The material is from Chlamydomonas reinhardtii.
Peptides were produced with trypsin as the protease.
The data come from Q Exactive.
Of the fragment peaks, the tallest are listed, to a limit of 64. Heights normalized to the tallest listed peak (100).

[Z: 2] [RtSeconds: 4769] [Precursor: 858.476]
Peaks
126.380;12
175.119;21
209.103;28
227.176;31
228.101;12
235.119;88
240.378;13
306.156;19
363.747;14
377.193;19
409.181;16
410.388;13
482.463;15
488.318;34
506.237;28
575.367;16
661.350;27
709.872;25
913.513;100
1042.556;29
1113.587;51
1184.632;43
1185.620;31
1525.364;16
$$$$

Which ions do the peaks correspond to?
175.119 is y1 +R, 488.318 is y4 +TLV, 913.513 is y9, 1184.632 is y12 +AAE, 661.350 is y13 2+ +H, 709.872 is y14 2+ +P, 227.176 is b2 +LL, 1042.556 is b11, 1113.587 is b12 +A, 209.103 is internal HA, 235.119 is internal PH, 306.156 is internal APH, 377.193 is internal APHA, 409.181 is internal HAAE, 506.237 is internal PHAAE

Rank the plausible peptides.
LLAPHAAEPAAADTLVR (99%)

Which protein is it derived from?
Uncharacterized protein (CHLRE_03g179901v5, A0A2K3DXQ3), residues 381 to 397.

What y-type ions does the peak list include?
y1, y4, y9, y12, y13 and y14.

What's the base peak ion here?
The ion y9 accounts for m/z 913.513: the last 9 residues (PAAADTLVR), charge 1+.

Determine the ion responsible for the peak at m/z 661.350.
The signal at m/z 661.350 is annotated y13 2+: the last 13 residues (HAAEPAAADTLVR), charge 2+.